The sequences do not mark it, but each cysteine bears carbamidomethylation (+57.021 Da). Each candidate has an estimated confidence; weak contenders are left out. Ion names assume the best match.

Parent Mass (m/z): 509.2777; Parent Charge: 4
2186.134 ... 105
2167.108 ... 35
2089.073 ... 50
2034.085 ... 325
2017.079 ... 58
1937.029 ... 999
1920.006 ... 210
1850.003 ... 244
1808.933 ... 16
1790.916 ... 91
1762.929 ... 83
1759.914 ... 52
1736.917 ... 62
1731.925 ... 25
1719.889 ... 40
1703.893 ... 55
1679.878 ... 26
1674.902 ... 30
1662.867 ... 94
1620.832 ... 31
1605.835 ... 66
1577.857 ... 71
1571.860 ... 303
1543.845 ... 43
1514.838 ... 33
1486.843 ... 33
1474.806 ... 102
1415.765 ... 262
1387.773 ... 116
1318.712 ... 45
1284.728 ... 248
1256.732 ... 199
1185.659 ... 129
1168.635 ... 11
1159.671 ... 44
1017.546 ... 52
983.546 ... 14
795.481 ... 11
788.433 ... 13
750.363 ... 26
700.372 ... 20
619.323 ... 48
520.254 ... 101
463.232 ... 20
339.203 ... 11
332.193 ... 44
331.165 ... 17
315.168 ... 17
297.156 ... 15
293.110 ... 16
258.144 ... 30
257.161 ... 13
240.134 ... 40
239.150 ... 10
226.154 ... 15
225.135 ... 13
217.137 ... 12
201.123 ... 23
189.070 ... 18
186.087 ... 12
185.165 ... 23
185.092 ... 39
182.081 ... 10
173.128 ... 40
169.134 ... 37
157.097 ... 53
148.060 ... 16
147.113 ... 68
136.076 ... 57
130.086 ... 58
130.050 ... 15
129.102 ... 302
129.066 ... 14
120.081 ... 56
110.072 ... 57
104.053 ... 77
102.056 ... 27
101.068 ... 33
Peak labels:
  147.113 y1 +K
  332.193 y3 +GQ
  463.232 y4 +M
  520.254 y5 +G
  619.323 y6 +V
  750.363 y7 +M
  1736.917 y16
  1850.003 y17 +I
  1937.029 y18 +S
  185.092 b2 +PS
  1185.659 b11
  1284.728 b12 +V
  1415.765 b13 +M
  1514.838 b14 +V
  1571.860 b15 +G
  1759.914 b17 +MG
  129.102 y1-18
  130.086 y1-17
  257.161 y2-18
  258.144 y2-17
  315.168 y3-17
  1620.832 y15-17
  1719.889 y16-17
  1920.006 y18-17
  983.546 b9-17
  1168.635 b11-17
  157.097 a2
  1256.732 a12
  1387.773 a13
  1486.843 a14
  1731.925 a17
  1017.546 prec^2+
  2034.085 prec
  173.128 int SI-28
  186.087 int QG
  189.070 int GM
  201.123 int SI
  104.053 immonium M
  110.072 immonium H
Assignment: PSIVGRPRHQGVMVGMGQK
Estimated confidence: very strong, 99%
Modified residues: none
Formula: C86H148N30O23S2
Theoretical neutral mass: 2033.0775 Da
Share of listed intensity explained: 75%
Backbone bonds with an ion: 11 of 18
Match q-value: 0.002
Precursor neutral mass: 2033.082 Da
Order taken from the database: V4-G11

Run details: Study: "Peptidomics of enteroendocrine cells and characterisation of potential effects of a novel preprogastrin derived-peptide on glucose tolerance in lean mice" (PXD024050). The biological source of the sample is Mus musculus. Was there a digestion step? No, the peptides were measured without protease treatment. Mass spectrometer used: Q Exactive.